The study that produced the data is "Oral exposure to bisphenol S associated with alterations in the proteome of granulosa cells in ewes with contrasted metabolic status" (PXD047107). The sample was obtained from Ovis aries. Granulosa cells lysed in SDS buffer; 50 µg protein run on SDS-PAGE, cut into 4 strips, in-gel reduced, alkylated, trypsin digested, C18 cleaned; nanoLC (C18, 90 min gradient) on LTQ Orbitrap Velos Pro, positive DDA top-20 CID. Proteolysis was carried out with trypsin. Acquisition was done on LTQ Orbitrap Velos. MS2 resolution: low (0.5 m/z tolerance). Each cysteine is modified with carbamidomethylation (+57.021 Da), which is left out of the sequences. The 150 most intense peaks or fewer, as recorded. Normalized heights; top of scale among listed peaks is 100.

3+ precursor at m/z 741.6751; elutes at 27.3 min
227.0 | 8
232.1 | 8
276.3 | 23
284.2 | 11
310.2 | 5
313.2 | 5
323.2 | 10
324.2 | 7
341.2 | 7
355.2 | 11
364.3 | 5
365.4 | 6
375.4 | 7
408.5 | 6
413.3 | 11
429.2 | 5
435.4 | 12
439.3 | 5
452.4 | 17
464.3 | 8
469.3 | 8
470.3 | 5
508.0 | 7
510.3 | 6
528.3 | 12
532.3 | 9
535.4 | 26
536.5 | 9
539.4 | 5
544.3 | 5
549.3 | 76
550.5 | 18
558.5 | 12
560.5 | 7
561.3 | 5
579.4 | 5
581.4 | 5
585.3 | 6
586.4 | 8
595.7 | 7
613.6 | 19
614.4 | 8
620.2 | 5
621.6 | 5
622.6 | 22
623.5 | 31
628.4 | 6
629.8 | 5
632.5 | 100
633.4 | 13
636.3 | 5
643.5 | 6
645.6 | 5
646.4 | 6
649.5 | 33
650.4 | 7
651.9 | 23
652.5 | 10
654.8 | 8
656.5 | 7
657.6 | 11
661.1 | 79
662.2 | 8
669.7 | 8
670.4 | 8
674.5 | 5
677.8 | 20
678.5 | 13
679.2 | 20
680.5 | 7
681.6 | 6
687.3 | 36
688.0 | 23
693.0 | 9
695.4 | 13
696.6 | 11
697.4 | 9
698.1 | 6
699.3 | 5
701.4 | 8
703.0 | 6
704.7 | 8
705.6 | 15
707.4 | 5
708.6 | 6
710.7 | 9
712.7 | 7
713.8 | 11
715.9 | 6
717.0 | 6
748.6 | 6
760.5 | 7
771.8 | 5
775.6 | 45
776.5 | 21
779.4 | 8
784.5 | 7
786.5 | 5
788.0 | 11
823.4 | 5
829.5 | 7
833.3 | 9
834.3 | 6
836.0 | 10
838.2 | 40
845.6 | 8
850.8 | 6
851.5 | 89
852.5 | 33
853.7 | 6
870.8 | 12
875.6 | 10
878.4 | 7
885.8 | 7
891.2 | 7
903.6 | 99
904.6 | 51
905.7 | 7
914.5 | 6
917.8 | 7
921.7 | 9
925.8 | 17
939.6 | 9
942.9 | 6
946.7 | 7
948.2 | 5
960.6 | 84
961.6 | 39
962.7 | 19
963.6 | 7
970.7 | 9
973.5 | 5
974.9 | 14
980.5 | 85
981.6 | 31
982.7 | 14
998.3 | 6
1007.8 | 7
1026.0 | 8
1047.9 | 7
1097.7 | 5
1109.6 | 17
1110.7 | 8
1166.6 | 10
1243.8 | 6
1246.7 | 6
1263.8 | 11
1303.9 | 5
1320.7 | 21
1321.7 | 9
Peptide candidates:
  ILHANPEQGPGEEDSNCVTR: 0.99
Formula: C90H143N29O35S | Theoretical neutral mass: 2222.0022 Da | Intensity explained: 54% | Bond coverage: 14 of 19 | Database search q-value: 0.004 | Measured neutral mass: 2222.003 Da | Peptide ends: one end was not made by the enzyme | Residues whose order the peaks leave open: I1-H3, P6-E7, D14-S15, T19-R20
Ion assignments:
| m/z | ion |
|---|---|
| 632.5 | y11^2 |
| 903.6 | b8 |
| 851.5 | y7 |
| 980.5 | y8 |
| 960.6 | b9 |
| 661.1 | y12^2 |
| 904.6 | b8 isotope |
| 775.6 | b7 |
| 838.2 | y15^2 |
| 961.6 | b9 isotope |
| 687.3 | b13^2 |
| 852.5 | y7 isotope |
| 649.5 | y5 |
| 623.5 | y11-H2O^2 |
| 981.6 | y8 isotope |
| 535.4 | y4 |
| 276.3 | y2 |
| 622.6 | b12^2 |
| 776.5 | b7 isotope |
| 1320.7 | y12 |
| 613.6 | b12-H2O^2 |
| 452.4 | b8^2 |
| 1109.6 | y9 |
| 974.9 | b18^2 |
| 435.4 | b4 |
| 1263.8 | y11 |
| 788.0 | b15^2 |
| 836.0 | b16-H2O^2 |
| 1166.6 | y10 |
| 536.5 | y4 isotope |
| 1321.7 | y12 isotope |
| 1110.7 | y9 isotope |
| 375.4 | y3 |
| 650.4 | y5 isotope |
| 1243.8 | b12 |
| 364.3 | b3 |